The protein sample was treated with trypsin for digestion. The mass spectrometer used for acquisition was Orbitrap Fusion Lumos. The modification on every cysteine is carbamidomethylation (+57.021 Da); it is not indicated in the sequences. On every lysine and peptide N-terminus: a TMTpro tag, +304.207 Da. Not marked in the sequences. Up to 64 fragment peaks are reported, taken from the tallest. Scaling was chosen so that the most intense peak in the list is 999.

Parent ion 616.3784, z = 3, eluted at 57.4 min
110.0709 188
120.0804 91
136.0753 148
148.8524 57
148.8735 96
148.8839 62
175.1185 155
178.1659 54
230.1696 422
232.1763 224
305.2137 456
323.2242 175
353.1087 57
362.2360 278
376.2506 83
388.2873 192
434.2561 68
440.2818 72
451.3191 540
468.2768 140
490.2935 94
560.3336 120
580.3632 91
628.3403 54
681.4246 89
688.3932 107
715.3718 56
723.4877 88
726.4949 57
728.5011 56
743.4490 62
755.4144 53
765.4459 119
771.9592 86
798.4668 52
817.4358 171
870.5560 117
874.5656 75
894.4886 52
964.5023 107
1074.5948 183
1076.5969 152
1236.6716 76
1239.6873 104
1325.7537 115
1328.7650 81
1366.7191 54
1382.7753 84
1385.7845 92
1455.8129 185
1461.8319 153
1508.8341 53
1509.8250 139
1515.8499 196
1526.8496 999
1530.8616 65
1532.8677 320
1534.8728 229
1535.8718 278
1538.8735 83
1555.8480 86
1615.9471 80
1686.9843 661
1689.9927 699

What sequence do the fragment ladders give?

Since the precursor at m/z 616.3784 has charge 3+, its neutral mass is 1846.113 Da.

In the b series, reading runs from the N-terminus and begins at a proton (1.007):
b1 362.2360: +361.2287 = G with the terminal +304.21
b3 560.3336: +198.0976 = a gap (could be P + T, in either order)
b4 688.3932: +128.0596 = Q
b5 817.4358: +129.0426 = E
b6 964.5023: +147.0665 = F
Remaining mass between the last b ion and MH+ - H2O: 864.61 = perhaps K(+304.21) + K(+304.21)

Sequence with mass gaps: G{198.0976}QEF{864.61}.

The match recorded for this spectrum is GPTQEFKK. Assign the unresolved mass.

198.0976 = PT (calculated 198.100)
864.61 = K[TMTpro]K[TMTpro] (calculated 864.604)
Peptide mass: 1846.113 Da (calculated).

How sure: firm
Annotation: 451.32 -> y1 | 580.36 -> y4^2 | 743.45 -> y7^2 | 362.24 -> b1 | 560.33 -> b3 | 688.39 -> b4 | 817.44 -> b5 | 964.50 -> b6 | 120.08 -> immonium F | 305.21 -> cleaved tag